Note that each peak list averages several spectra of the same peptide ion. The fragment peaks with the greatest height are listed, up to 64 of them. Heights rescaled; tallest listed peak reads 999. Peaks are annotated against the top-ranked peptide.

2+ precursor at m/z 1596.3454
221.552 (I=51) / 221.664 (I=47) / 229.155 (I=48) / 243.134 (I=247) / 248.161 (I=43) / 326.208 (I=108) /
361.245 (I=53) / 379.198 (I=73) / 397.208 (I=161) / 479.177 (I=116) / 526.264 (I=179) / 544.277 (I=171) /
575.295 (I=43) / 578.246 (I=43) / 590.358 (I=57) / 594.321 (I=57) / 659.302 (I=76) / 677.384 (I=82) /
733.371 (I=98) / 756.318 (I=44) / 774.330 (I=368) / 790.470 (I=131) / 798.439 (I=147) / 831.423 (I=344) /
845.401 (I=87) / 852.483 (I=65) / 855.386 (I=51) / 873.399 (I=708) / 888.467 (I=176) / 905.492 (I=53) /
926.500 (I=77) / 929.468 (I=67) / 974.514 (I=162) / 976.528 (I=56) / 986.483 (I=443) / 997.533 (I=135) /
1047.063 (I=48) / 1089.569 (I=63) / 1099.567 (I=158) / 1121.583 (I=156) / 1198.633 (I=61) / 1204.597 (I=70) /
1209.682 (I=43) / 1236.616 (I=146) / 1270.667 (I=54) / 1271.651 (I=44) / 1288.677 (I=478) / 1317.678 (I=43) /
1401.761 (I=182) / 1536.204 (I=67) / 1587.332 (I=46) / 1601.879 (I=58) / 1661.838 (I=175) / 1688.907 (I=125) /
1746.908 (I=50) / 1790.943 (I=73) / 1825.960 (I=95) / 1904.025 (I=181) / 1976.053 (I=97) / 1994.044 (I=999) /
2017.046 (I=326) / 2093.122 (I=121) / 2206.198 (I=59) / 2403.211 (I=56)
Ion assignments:
y2	248.161
y3	361.245
y5	590.358
y6	677.384
y7	790.470
y8	905.492
y9	976.528
y12	1288.677
y13	1401.761
y15	1601.879
y16	1688.907
y17	1825.960
y19	1994.044
y19²⁺	997.533
y20	2093.122
y20²⁺	1047.063
y21	2206.198
y23²⁺	1209.682
b4	397.208
b5	544.277
b6	659.302
b7	774.330
b8	873.399
b9	986.483
b10	1099.567
b11	1198.633
b17	1790.943
b18	1904.025
y8-NH3	888.467
y12-H2O	1270.667
y12-NH3	1271.651
y19-H2O	1976.053
b4-H2O	379.198
b5-H2O	526.264
b7-H2O	756.318
b8-H2O	855.386
a8	845.401
prec-H2O²⁺	1587.332
int(TFDD)	479.177
Plausible peptides:
  E(-18.01)ALTFDDVLLVPAHSTVLPNTADLSTQLTK: very strong
Mods: cyclisation to pyroglutamate on E1 | Formula: C143H231N35O47 | Monoisotopic mass: 3190.6762 Da

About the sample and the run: Source species: Escherichia coli. Fragmentation was carried out by HCD.